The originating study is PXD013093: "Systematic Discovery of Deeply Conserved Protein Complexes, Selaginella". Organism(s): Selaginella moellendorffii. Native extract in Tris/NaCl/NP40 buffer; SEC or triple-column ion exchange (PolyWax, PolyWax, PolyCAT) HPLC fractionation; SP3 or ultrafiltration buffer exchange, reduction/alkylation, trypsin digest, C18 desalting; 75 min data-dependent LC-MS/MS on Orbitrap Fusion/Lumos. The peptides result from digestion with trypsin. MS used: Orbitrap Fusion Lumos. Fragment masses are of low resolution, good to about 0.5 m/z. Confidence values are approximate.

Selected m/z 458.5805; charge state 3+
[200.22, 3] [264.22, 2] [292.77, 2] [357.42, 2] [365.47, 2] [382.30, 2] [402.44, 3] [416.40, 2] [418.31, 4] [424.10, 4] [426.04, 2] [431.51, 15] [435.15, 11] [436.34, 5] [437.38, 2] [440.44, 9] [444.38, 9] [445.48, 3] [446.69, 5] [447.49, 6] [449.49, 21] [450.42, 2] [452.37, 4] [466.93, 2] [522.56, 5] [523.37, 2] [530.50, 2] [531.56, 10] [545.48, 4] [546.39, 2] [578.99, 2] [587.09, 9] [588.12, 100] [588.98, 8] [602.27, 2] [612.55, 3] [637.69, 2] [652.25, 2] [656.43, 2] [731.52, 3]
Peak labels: {"y3": 416.40, "y4": 545.48, "y6++": 402.44, "y7++": 466.93, "y8++": 531.56, "y9++": 588.12, "y10+++": 435.15, "b2": 200.22}
Best match: AKLEEEEEKIR [99%]
Modified residues: none
Molecular formula: C58H100N16O22
Calculated mass: 1372.7198 Da
Precursor error: -0.1 ppm
Intensity explained: 48%
Cleavages seen: 7 of 10
Species: Selaginella moellendorffii
Residues whose order the peaks leave open: K9-R11